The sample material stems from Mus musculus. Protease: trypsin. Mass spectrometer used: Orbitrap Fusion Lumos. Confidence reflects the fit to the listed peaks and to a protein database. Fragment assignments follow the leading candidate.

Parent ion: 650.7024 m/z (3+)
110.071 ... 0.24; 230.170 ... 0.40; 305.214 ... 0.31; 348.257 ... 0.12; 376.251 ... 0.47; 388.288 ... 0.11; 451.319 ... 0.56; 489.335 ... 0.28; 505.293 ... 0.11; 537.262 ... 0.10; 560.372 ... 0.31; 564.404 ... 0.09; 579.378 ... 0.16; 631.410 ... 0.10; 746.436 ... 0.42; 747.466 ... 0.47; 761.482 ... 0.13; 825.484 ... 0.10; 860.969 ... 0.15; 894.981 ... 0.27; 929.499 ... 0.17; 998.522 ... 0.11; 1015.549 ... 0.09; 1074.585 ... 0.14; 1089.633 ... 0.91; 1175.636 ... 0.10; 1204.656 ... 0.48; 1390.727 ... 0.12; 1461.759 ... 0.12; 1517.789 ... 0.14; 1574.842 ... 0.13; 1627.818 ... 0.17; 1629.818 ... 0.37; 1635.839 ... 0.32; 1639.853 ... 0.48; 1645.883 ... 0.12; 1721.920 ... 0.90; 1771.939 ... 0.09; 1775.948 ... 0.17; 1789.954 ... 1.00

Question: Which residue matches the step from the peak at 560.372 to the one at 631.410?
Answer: The match is alanine (A): gap 71.038, residue mass 71.037.

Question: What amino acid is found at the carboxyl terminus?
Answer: The residue is lysine (K).

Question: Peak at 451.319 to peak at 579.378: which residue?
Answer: The match is glutamine (Q): gap 128.059, residue mass 128.059.

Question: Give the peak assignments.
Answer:
y_1	451.319
y_2	579.378
y_4	747.466
y_7	1089.633
y_8	1204.656
y_10	1390.727
y_11	1461.759
y_12	1574.842
b_1	376.251
b_2	489.335
b_3	560.372
b_4	631.410
b_5	746.436
b_8	1074.585
a_1	348.257
whole tag	305.214

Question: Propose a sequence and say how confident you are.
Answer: (+304.21)-ALAADDGREPAQK(+304.21)
Probability: 0.99
Next best: none

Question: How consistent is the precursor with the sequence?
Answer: Since the calculated m/z is 650.7015, the error works out to +1.4 ppm.

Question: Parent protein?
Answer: Solute carrier family 38 member 10 (Slc38a10, Q5I012), residues 613 to 625.